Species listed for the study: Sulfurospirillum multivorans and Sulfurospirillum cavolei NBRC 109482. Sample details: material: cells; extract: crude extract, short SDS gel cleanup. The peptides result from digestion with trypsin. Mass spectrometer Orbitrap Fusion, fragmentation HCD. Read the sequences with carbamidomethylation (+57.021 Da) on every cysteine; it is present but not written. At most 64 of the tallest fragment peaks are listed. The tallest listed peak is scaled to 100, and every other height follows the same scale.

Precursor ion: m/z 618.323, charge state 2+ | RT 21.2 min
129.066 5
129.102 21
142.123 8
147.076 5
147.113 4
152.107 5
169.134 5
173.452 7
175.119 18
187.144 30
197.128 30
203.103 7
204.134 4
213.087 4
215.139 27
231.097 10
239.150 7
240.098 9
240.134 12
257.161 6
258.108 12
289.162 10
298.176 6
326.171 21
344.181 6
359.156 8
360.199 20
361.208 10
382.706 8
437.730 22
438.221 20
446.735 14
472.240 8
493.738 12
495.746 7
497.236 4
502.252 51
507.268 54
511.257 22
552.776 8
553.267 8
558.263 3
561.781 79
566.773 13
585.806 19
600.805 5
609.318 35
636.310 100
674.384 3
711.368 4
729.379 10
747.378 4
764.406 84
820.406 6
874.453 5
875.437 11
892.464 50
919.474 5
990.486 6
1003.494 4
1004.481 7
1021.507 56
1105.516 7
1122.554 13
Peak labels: 175.119 is y1; 289.162 is y2; 360.199 is y3; 507.268 is y4; 636.310 is y5; 764.406 is y6; 382.706 is y6++; 892.464 is y7; 446.735 is y7++; 1021.507 is y8; 511.257 is y8++; 1122.554 is y9; 561.781 is y9++; 215.139 is b2; 344.181 is b3; 472.240 is b4; 729.379 is b6; 747.378 is y6-NH3; 874.453 is y7-H2O; 875.437 is y7-NH3; 437.730 is y7-H2O++; 438.221 is y7-NH3++; 1003.494 is y8-H2O; 1004.481 is y8-NH3; 502.252 is y8-H2O++; 552.776 is y9-H2O++; 553.267 is y9-NH3++; 197.128 is b2-H2O; 326.171 is b3-H2O; 711.368 is b6-H2O; 187.144 is a2; 609.318 is p-H2O++; 203.103 is internal TE-CO; 213.087 is internal TE-H2O; 231.097 is internal TE; 240.098 is internal EQ-H2O; 257.161 is internal QK; 258.108 is internal EQ; 359.156 is internal TEQ
Peptide call: LTEQKEFANR
Confidence: very strong, 99%
Modifications: none; Theoretical neutral mass: 1234.6306 Da; Intensity explained: 82%; Bond coverage: 9 of 9; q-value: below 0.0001; Source protein: Amino acid ABC transporter, amino acid-binding protein LivJ/LivK-like (SMUL_0639, A0AA86AKH8)